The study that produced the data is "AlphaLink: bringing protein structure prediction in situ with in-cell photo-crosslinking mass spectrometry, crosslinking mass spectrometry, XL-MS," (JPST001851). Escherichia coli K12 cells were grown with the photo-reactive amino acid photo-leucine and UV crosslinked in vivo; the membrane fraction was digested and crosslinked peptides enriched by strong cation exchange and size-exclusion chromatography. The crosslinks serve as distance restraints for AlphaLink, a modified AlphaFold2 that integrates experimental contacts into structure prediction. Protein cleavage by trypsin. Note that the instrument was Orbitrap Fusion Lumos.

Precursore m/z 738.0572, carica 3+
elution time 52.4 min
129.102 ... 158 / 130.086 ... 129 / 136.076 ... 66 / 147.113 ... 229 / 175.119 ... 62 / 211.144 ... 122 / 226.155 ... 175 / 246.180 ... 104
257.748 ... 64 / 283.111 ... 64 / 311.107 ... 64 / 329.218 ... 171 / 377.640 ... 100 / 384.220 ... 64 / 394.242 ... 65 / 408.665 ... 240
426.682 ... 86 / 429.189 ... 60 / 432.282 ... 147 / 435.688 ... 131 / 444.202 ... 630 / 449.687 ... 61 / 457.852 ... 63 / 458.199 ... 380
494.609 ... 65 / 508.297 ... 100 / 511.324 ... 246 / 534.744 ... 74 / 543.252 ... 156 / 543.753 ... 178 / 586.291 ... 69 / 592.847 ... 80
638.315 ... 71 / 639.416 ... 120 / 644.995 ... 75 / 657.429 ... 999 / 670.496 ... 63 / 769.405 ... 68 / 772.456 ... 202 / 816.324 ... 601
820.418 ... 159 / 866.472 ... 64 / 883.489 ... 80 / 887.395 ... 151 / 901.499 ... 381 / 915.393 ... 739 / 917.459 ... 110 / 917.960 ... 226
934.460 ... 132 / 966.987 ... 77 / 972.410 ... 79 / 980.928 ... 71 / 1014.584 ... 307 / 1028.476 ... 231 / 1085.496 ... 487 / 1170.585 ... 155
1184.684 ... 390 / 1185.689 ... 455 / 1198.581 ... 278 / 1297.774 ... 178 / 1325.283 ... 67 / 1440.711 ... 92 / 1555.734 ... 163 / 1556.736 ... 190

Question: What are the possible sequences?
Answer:
  SDDNRNNVIGLLEDPKSVVK | high, 99%

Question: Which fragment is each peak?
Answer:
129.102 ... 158 y1-H2O / 130.086 ... 129 y1-NH3 / 136.076 ... 66 ? / 147.113 ... 229 y1 / 175.119 ... 62 ? / 211.144 ... 122 ? / 226.155 ... 175 int. PK / 246.180 ... 104 y2
257.748 ... 64 ? / 283.111 ... 64 ? / 311.107 ... 64 ? / 329.218 ... 171 y6²⁺ / 377.640 ... 100 ? / 384.220 ... 64 ? / 394.242 ... 65 ? / 408.665 ... 240 b7²⁺
426.682 ... 86 ? / 429.189 ... 60 ? / 432.282 ... 147 y4 / 435.688 ... 131 ? / 444.202 ... 630 ? / 449.687 ... 61 b8-NH3²⁺ / 457.852 ... 63 ? / 458.199 ... 380 b8²⁺
494.609 ... 65 ? / 508.297 ... 100 ? / 511.324 ... 246 int. PKSVV / 534.744 ... 74 b10-NH3²⁺ / 543.252 ... 156 b10²⁺ / 543.753 ... 178 b10²⁺ 13C / 586.291 ... 69 ? / 592.847 ... 80 y11²⁺
638.315 ... 71 ? / 639.416 ... 120 y6-H2O / 644.995 ... 75 ? / 657.429 ... 999 y6 / 670.496 ... 63 ? / 769.405 ... 68 ? / 772.456 ... 202 y7 / 816.324 ... 601 b7
820.418 ... 159 ? / 866.472 ... 64 ? / 883.489 ... 80 y8-H2O / 887.395 ... 151 a8 / 901.499 ... 381 y8 / 915.393 ... 739 b8 / 917.459 ... 110 ? / 917.960 ... 226 ?
934.460 ... 132 b17²⁺ / 966.987 ... 77 ? / 972.410 ... 79 ? / 980.928 ... 71 ? / 1014.584 ... 307 y9 / 1028.476 ... 231 b9 / 1085.496 ... 487 b10 / 1170.585 ... 155 a11
1184.684 ... 390 y11 / 1185.689 ... 455 y11 13C / 1198.581 ... 278 b11 / 1297.774 ... 178 y12 / 1325.283 ... 67 ? / 1440.711 ... 92 b13 / 1555.734 ... 163 b14 / 1556.736 ... 190 b14 13C

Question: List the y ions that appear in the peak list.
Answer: y1, y2, y4, y6, y7, y8, y9, y11 and y12.

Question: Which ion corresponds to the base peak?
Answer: m/z 657.429 corresponds to y6, i.e. the last 6 residues (PKSVVK), charge 1+.

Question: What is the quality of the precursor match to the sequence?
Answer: The error is +0.1 ppm, given a calculated m/z of 738.0571.

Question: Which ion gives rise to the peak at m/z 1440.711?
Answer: The peak at m/z 1440.711 comes from b13, that is, the first 13 residues (SDDNRNNVIGLLE), charge 1+.